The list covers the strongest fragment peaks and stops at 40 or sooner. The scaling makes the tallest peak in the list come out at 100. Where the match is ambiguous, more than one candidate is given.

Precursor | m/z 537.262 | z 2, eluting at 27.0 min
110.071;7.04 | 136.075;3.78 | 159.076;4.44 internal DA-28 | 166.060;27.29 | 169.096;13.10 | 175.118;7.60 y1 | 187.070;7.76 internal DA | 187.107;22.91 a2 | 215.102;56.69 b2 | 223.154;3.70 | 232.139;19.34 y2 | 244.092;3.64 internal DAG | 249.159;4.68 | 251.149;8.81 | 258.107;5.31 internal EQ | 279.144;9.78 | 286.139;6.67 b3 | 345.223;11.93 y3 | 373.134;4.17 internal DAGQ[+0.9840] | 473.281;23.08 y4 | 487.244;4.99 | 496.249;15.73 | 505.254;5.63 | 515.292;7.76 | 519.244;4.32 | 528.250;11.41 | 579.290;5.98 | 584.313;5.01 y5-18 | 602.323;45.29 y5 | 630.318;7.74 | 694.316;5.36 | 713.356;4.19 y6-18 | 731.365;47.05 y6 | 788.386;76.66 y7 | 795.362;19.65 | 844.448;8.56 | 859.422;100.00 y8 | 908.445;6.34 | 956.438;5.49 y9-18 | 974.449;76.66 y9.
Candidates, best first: {"VDAGQ[+0.9840]EQLGR": "secure"}
PTMs: deamidation on Q5; Chemical formula: C43H72N14O18; Theoretical neutral mass: 1072.5149 Da; Intensity explained: 75%

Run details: Peptides were generated by digestion with trypsin. The measurements used Orbitrap Fusion Lumos as the mass spectrometer and HCD for fragmentation.